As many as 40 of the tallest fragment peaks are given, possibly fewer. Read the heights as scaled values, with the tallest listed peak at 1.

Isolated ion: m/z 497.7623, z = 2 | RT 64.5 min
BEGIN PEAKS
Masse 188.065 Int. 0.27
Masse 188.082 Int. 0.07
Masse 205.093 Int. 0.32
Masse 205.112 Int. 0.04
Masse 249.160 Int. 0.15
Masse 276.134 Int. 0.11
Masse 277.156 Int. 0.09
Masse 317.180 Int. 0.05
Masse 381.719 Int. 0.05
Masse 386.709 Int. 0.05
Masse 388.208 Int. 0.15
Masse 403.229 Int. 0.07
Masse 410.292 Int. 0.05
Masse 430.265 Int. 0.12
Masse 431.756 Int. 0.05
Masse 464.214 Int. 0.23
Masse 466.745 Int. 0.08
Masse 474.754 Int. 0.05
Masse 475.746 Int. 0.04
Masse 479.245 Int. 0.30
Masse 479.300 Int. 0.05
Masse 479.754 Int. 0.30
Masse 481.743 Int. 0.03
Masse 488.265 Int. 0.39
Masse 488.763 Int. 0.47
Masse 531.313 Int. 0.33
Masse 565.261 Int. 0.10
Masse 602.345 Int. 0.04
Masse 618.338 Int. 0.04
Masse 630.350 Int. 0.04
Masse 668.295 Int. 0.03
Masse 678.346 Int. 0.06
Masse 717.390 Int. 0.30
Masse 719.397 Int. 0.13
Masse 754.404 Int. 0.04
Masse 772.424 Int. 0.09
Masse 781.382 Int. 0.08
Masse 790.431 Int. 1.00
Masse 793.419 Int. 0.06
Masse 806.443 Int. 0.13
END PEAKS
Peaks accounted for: 276.134 y2, 317.180 b3, 386.709 b8-H2O++, 430.265 b4, 464.214 y4, 488.763 precursor-H2O++, 531.313 b5, 565.261 y5, 618.338 b6, 678.346 y6, 719.397 b7, 772.424 b8-H2O, 790.431 b8, 806.443 y7
Assignment: TSKITSTAW
ID confidence: almost certain, 99%
Theoretical neutral mass: 993.5131 Da
Bonds covered: 7 of 8
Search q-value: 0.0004
Protein: F-box/LRR-repeat protein 5 (FBXL5, Q9UKA1)
Location: 423-431
Organism: Homo sapiens
Measured neutral mass: 993.510 Da

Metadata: Source species: Homo sapiens. Conditions of this sample: material: peripheral blood mononuclear cells; clinical group: acute myeloid leukemia; extract: HLA-bound peptides (immunoprecipitation). Note that the peptides were measured with no protease digestion. How were the ions fragmented? By CID.